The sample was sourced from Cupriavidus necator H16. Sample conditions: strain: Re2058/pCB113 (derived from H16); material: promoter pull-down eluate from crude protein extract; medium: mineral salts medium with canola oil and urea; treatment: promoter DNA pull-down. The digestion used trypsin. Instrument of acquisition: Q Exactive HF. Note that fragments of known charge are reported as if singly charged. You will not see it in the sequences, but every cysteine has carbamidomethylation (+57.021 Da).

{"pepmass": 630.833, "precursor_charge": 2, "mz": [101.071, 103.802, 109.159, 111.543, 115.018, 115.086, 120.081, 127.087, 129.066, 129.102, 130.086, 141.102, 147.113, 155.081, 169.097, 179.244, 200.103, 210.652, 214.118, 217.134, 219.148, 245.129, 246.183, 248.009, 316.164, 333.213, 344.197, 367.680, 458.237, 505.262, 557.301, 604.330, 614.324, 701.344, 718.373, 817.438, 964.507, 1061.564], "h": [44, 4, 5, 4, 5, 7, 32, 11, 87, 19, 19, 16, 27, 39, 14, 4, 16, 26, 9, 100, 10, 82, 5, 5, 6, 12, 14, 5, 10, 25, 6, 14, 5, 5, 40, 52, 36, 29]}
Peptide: GAAPFVNVGDSVK
Certainty: firm
PTMs: none
Formula: C56H89N15O18
Monoisotopic mass: 1259.6510 Da
Intensity explained: 84%
Protein match: Biotin carboxyl carrier protein of acetyl-CoA carboxylase (accB, Q0K6X5)
Position in protein: 97-109
Organism: Cupriavidus necator
Measured neutral mass: 1259.651 Da
Order not fixed by the main ion series: G1-A2, G9-D10
Ion assignments: 101.071 (a2) | 120.081 (immonium F) | 129.066 (b2) | 129.102 (y1-H2O) | 130.086 (y1-NH3) | 141.102 (internal-AP-CO) | 147.113 (y1) | 169.097 (internal-AP) | 200.103 (b3) | 214.118 (internal-VN) | 217.134 (internal-PF-CO) | 245.129 (internal-PF) | 246.183 (y2) | 316.164 (internal-APF) | 333.213 (y3) | 344.197 (internal-PFV) | 458.237 (internal-PFVN) | 505.262 (y5) | 604.330 (y6) | 701.344 (y7-NH3) | 718.373 (y7) | 817.438 (y8) | 964.507 (y9) | 1061.564 (y10)